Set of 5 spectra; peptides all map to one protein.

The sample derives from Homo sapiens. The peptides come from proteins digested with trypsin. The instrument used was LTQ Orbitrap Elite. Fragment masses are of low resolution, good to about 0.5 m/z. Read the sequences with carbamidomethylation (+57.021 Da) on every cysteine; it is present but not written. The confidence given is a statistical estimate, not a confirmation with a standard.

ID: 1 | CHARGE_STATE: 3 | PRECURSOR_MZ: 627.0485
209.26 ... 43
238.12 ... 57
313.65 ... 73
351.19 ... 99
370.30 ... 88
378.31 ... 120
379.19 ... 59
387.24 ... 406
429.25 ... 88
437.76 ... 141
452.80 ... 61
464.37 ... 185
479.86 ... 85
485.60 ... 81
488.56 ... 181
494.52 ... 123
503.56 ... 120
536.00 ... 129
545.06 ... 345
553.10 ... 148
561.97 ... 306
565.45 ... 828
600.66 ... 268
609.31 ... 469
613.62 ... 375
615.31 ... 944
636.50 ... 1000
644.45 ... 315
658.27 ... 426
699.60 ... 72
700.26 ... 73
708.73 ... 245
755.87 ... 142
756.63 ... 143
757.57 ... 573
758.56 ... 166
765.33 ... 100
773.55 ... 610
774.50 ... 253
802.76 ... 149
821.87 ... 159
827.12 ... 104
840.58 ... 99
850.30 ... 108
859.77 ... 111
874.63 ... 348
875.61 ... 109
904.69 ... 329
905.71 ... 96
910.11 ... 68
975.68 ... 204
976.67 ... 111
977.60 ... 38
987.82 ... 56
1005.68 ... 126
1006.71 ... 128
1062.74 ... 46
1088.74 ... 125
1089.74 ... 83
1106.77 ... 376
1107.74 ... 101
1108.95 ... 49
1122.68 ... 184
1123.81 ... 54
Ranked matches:
1) R[+6.0201]LPVATIFTTHATLLGR[+6.0201] - very strong
Peak annotations: {"y2": 238.12, "y3": 351.19, "y7++": 387.24, "y8++": 437.76, "b8++": 452.80, "y4": 464.37, "y9++": 488.56, "b9-H2O++": 494.52, "b9++": 503.56, "b10-H2O++": 545.06, "y10++": 561.97, "y5": 565.45, "b11-H2O++": 613.62, "y6": 636.50, "b6": 644.45, "b12++": 658.27, "b13-H2O++": 699.60, "b13++": 708.73, "b7": 757.57, "b7 13C": 758.56, "b14++": 765.33, "y7": 773.55, "y7 13C": 774.50, "y15++": 802.76, "b15++": 821.87, "b16++ or y16-H2O++": 850.30, "y8": 874.63, "y8 13C": 875.61, "b8": 904.69, "b8 13C": 905.71, "y9": 975.68, "y9 13C": 976.67, "b9-H2O": 987.82, "b9": 1005.68, "b10-H2O": 1088.74, "b10-H2O 13C": 1089.74, "b10": 1106.77, "b10 13C": 1107.74, "y10": 1122.68, "y10 13C": 1123.81}

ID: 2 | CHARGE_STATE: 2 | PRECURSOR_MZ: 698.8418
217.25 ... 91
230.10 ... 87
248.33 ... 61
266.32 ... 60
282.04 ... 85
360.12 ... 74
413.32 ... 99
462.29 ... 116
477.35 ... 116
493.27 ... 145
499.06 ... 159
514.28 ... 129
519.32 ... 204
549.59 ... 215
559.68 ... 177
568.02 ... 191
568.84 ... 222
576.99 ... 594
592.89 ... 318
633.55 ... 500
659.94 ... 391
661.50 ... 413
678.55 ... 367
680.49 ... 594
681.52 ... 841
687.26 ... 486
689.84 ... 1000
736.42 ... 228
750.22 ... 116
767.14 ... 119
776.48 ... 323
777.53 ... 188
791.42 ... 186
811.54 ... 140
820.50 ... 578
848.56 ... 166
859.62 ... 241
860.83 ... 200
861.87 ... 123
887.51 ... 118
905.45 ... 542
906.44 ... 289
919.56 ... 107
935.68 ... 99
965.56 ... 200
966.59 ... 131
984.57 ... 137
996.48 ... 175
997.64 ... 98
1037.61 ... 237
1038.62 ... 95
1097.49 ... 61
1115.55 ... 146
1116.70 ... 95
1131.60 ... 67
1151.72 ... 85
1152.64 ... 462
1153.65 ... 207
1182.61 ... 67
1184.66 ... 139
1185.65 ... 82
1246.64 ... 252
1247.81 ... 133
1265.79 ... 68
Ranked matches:
1) MLDK[+4.0251]EDFTMMK[+4.0251] - very strong
Peak annotations: {"a2": 217.25, "b3": 360.12, "y3": 413.32, "y4": 514.28, "y8++": 519.32, "y9++": 576.99, "y10++": 633.55, "y5": 661.50, "precursor-H2O++": 689.84, "b6": 736.42, "y6": 776.48, "y6 13C": 777.53, "y7-H2O": 887.51, "y7": 905.45, "y7 13C": 906.44, "b8": 984.57, "y8": 1037.61, "y8 13C": 1038.62, "b9-H2O": 1097.49, "b9": 1115.55, "b9 13C": 1116.70, "y9": 1152.64, "y9 13C": 1153.65, "b10": 1246.64, "b10 13C": 1247.81, "y10": 1265.79}

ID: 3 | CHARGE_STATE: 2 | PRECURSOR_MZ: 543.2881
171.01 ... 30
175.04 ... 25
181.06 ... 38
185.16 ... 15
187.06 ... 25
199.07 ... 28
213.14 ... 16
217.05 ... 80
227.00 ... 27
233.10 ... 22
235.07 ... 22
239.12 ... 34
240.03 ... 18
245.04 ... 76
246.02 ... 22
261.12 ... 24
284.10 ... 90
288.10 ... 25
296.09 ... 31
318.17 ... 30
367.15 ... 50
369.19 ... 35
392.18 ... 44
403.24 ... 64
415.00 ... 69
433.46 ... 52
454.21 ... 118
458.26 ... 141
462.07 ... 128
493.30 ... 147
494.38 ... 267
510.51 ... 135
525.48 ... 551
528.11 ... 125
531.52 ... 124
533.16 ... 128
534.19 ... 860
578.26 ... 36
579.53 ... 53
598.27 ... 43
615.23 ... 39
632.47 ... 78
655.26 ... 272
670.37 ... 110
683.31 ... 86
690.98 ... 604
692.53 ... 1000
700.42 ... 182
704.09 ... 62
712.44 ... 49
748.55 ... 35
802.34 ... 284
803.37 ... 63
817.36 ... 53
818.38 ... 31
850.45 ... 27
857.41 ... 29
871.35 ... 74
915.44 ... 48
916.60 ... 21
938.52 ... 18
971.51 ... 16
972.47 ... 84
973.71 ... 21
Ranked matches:
1) IGLFNSSADR[+6.0201] - very strong
Peak annotations: {"b2": 171.01, "y1": 181.06, "b3": 284.10, "y2": 296.09, "y3": 367.15, "a4": 403.24, "y4": 454.21, "y8++": 458.26, "precursor-H2O++": 534.19, "b6-NH3": 615.23, "y6": 655.26, "y7": 802.34, "y7 13C": 803.37, "y8": 915.44, "y8 13C": 916.60, "y9": 972.47}

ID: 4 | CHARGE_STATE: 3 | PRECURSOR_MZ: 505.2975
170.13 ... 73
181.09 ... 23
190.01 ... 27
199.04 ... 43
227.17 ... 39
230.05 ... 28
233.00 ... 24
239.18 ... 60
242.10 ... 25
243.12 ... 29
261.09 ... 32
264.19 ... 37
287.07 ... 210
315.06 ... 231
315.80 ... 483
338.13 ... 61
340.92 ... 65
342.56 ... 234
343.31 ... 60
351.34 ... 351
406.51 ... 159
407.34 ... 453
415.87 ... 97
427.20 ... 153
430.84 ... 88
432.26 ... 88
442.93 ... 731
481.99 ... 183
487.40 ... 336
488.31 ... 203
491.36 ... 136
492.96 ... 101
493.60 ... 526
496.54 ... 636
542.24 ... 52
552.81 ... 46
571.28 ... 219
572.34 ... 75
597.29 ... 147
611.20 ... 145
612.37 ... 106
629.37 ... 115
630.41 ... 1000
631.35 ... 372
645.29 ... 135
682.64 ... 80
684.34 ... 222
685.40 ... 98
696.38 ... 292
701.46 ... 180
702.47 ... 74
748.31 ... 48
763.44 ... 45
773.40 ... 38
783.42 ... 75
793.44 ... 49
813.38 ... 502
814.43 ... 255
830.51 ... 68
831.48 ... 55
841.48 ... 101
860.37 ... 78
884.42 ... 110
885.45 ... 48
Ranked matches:
1) TQVELLEAPTPALK[+4.0251] - very strong
Peak annotations: {"b2": 230.05, "y2": 264.19, "y6++": 315.80, "y7++": 351.34, "b7++": 407.34, "y8++": 415.87, "y4": 432.26, "b8++": 442.93, "b9++": 491.36, "b5": 571.28, "b5 13C": 572.34, "y6": 630.41, "y6 13C": 631.35, "b13++": 682.64, "b6": 684.34, "b6 13C": 685.40, "y7": 701.46, "y7 13C": 702.47, "b7": 813.38, "b7 13C": 814.43, "y8": 830.51, "b8": 884.42, "b8 13C": 885.45}

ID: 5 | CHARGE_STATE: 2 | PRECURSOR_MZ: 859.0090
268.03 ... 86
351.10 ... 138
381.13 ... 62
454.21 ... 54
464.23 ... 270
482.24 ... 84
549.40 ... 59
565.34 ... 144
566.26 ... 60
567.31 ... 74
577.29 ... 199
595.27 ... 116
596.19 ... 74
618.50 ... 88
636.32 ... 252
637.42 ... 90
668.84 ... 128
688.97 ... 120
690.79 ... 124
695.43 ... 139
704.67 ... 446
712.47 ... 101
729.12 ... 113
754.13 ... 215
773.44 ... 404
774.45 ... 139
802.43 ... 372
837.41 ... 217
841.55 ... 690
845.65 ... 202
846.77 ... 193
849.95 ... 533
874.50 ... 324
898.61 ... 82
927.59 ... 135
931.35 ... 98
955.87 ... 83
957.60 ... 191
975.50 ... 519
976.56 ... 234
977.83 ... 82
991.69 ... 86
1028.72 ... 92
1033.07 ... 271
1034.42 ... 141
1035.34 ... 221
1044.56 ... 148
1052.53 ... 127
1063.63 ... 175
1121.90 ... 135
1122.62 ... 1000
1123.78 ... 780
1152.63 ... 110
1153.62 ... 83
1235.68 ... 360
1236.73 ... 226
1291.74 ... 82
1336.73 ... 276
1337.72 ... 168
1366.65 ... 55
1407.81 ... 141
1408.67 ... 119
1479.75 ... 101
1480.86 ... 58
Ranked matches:
1) LPVATIFTTHATLLGR[+6.0201] - very strong
Peak annotations: {"y3": 351.10, "b4": 381.13, "a5": 454.21, "b5-H2O or y4": 464.23, "b5": 482.24, "y5": 565.34, "y5 13C": 566.26, "a6": 567.31, "b6-H2O": 577.29, "b6": 595.27, "y6": 636.32, "y6 13C": 637.42, "y12++": 668.84, "y13++": 704.67, "y14++": 754.13, "y7": 773.44, "y7 13C": 774.45, "y15++": 802.43, "precursor-H2O++": 849.95, "y8": 874.50, "y9": 975.50, "y9 13C": 976.56, "b10-H2O": 1063.63, "y10": 1122.62, "y10 13C": 1123.78, "b11": 1152.63, "b11 13C": 1153.62, "y11": 1235.68, "y11 13C": 1236.73, "y12": 1336.73, "y12 13C": 1337.72, "b13": 1366.65, "y13": 1407.81, "y13 13C": 1408.67, "b14": 1479.75, "b14 13C": 1480.86}

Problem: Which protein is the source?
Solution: Glycogen [starch] synthase, muscle (GYS1, P13807).

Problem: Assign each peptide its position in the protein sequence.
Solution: TQVELLEAPTPALK (75-88), RLPVATIFTTHATLLGR (195-211), LPVATIFTTHATLLGR (196-211), MLDKEDFTMMK (419-429), IGLFNSSADR (463-472).

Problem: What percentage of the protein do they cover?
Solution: Coverage 7% (52/737 residues).